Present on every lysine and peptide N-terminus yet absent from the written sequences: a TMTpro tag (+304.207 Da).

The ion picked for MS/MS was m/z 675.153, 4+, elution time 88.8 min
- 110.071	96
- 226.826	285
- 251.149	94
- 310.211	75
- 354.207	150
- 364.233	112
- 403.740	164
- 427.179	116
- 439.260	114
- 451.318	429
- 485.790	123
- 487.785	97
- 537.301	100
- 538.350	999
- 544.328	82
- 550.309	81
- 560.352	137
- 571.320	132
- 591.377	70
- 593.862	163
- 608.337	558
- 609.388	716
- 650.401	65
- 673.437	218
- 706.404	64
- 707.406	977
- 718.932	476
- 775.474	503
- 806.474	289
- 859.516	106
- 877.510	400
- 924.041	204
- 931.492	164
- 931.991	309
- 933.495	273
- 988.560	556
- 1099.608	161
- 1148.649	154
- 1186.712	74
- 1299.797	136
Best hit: TMAVVAPLVLHLPAEEIASK (confident, 99%)
Backbone bonds with an ion: 15 of 19
Precursor neutral mass: 2696.583 Da
Order taken from the database: T1-M2, P7-V9, P13-A14
Assigned peaks: 110.071 is Imm-H, 251.149 is int. LH, 310.211 is int. PLV, 364.233 is int. LHL, 427.179 is int. PAEE, 451.318 is y1+, 537.301 is b2+, 538.350 is y2+, 560.352 is int. PLVLH, 591.377 is y3-H2O+, 608.337 is b3+, 609.388 is y3+, 673.437 is int. PLVLHL, 707.406 is b4+, 718.932 is b11++, 775.474 is b12++, 806.474 is b5+, 859.516 is b14++, 877.510 is b6+, 924.041 is b15++, 988.560 is b16++, 1148.649 is y8+, 1186.712 is b9+, 1299.797 is b10+

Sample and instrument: The protein sample was treated with trypsin for digestion. The measurements were made on Orbitrap Fusion Lumos.